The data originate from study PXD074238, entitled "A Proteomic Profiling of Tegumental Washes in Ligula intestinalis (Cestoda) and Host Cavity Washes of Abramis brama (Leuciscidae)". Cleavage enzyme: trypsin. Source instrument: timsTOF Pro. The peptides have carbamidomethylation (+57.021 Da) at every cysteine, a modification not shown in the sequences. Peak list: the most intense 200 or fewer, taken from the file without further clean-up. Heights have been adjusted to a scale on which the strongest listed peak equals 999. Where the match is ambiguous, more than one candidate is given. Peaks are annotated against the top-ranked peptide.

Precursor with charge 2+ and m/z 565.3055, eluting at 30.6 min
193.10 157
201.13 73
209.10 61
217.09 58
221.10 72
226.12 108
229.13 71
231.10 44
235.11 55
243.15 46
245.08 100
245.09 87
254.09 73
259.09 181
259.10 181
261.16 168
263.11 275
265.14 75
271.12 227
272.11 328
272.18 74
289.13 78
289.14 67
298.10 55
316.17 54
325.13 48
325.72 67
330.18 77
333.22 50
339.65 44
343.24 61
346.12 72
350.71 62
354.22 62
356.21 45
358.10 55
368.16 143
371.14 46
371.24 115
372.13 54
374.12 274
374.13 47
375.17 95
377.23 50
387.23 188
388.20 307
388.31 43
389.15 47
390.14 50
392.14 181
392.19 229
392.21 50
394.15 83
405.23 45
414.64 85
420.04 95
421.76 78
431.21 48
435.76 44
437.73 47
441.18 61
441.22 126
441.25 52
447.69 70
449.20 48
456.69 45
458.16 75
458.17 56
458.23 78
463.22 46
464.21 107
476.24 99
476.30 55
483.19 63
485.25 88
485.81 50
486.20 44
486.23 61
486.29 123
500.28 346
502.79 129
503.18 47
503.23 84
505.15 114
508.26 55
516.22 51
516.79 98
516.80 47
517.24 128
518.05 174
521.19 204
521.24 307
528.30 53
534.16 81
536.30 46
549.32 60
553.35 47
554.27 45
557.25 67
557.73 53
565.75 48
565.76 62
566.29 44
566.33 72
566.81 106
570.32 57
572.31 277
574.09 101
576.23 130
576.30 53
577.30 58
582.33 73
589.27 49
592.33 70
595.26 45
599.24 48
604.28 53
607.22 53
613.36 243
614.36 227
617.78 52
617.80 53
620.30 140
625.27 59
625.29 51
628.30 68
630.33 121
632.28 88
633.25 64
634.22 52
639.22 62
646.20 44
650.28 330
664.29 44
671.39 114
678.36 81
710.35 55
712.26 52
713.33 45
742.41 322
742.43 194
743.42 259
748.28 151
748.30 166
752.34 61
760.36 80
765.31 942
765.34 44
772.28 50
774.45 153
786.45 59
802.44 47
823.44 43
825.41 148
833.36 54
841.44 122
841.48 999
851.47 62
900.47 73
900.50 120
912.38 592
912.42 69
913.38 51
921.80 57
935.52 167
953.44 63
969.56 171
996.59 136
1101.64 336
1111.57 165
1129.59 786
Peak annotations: 272.18 [y2], 371.24 [y3], 500.28 [y4], 613.36 [y5], 742.41 [y6], 841.48 [y7], 969.56 [y8], 289.13 [b2], 388.20 [b3], 517.24 [b4], 630.33 [b5], 354.22 [y3-NH3], 271.12 [b2-H2O], 272.11 [b2-NH3], 743.42 [y6 13C]
Match: CKVEIEVPR, probability 99%
PTMs: only the fixed ones | Precursor error: +0.3 ppm | Intensity explained: 19% | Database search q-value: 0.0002 | Precursor neutral mass: 1128.596 Da | Order not shown by the fragments: P8-R9